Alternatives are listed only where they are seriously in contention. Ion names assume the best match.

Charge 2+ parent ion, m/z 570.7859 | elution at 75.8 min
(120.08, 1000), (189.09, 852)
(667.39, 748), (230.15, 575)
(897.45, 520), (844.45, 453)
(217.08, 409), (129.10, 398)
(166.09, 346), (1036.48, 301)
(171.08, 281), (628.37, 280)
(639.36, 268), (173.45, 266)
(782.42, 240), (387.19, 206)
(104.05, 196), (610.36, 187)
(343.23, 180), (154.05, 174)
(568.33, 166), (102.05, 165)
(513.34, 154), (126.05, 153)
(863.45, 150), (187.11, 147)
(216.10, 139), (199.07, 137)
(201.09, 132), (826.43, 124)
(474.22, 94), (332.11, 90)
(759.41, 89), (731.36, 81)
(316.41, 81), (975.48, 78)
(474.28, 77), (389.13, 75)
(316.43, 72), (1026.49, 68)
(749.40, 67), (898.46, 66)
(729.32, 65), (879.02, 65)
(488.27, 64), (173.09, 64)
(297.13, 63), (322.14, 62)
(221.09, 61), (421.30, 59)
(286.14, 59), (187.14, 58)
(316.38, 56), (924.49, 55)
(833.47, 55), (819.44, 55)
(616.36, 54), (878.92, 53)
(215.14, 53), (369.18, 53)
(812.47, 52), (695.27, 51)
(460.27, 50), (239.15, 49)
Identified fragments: 166.09 y_1+, 297.13 y_2+, 639.36 y_5+, 924.49 y_8+, 217.08 b_2+, 332.11 b_3+, 389.13 b_4+, 731.36 b_7+, 844.45 b_8+, 975.48 b_9+, 199.07 b_2-H2O+, 826.43 b_8-H2O+, 189.09 a_2+, 286.14 internal DGI, 343.23 internal ITK, 387.19 internal DGIT, 474.28 internal TKIM, 102.05 imm E, 104.05 imm M, 120.08 imm F
Best candidate: SEDGITKIMF
Reliability: 99%
Mods: none | Chemical formula: C50H81N11O17S | Precursor mass error: +3.5 ppm | Matched intensity: 43% | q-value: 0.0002 | Organism: Homo sapiens | Order taken from the database: S1-E2, T6-K7

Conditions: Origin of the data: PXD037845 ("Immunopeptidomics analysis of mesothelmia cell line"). Derived from Homo sapiens. No protease was used to prepare these peptides. Acquisition instrument: Orbitrap Fusion.